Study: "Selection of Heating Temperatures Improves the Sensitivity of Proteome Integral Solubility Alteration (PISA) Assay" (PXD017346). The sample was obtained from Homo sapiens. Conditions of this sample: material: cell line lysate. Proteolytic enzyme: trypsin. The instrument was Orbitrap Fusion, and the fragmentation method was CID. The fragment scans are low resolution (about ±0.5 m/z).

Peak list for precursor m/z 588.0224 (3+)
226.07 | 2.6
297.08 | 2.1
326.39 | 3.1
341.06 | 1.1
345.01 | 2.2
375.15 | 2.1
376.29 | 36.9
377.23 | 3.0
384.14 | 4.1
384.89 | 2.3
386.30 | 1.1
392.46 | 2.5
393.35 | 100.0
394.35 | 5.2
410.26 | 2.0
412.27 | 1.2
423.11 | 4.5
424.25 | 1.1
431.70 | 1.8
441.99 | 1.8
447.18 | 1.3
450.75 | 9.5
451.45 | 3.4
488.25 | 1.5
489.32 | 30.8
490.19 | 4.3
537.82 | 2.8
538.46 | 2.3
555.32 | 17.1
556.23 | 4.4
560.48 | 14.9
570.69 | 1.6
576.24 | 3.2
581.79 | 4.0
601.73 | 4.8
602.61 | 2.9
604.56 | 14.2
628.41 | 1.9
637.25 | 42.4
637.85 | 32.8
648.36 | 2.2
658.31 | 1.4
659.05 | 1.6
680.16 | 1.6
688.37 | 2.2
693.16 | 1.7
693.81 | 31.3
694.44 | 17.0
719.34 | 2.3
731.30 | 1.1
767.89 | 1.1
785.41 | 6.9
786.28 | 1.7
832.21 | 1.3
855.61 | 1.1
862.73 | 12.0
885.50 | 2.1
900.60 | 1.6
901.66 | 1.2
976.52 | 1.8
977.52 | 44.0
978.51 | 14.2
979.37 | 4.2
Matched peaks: 376.29 y1; 489.32 y2; 560.48 y3; 688.37 y4; 785.41 y5; 393.35 y5++; 450.75 y6++; 604.56 y9++; 555.32 b3; 977.52 b7; 537.82 b8++; 601.73 b9++; 637.25 b10++; 693.81 b11++; 377.23 y1 M+1; 490.19 y2 M+1; 556.23 b3 M+1; 786.28 y5 M+1; 978.51 b7 M+1
Hits:
1. [TMT6plex]-DPLPPLDPQAIK[TMT6plex] | high
Chemical formula: C76[13C]8H138N16[15N]2O22; Matched intensity: 72%; Order taken from the database: D1-L3, P4-L6